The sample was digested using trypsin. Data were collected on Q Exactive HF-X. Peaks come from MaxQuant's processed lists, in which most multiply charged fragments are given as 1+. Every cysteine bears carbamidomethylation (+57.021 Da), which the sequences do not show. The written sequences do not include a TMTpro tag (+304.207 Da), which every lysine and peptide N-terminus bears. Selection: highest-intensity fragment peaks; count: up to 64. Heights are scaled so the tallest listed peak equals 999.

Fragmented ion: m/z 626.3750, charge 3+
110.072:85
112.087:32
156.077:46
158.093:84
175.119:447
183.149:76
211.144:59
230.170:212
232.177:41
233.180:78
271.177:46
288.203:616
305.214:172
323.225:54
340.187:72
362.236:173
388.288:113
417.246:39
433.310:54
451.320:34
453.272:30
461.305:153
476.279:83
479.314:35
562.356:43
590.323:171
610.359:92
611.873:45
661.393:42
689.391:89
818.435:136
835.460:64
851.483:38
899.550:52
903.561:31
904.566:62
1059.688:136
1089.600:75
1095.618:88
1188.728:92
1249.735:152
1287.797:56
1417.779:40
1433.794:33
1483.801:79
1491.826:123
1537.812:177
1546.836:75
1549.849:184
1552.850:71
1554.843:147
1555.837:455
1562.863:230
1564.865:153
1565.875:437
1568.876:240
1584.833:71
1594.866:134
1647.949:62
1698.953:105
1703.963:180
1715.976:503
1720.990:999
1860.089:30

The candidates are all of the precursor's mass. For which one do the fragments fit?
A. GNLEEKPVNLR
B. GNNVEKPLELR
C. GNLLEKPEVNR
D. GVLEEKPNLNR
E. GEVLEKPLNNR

GNNVEKPLELR, labeled B.

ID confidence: 99%
Marked peaks: 112.09: immonium R-NH3, 158.09: y(1)-NH3, 175.12: y(1), 271.18: y(2)-NH3, 288.20: y(2), 305.21: intact tag, 340.19: internal-PLE, 362.24: b(1), 417.25: y(3), 453.27: internal-PLEL, 476.28: b(2), 590.32: b(3), 610.36: y(5)-NH3, 661.39: a(4), 689.39: b(4), 818.44: b(5), 1059.69: y(6), 1188.73: y(7), 1287.80: y(8)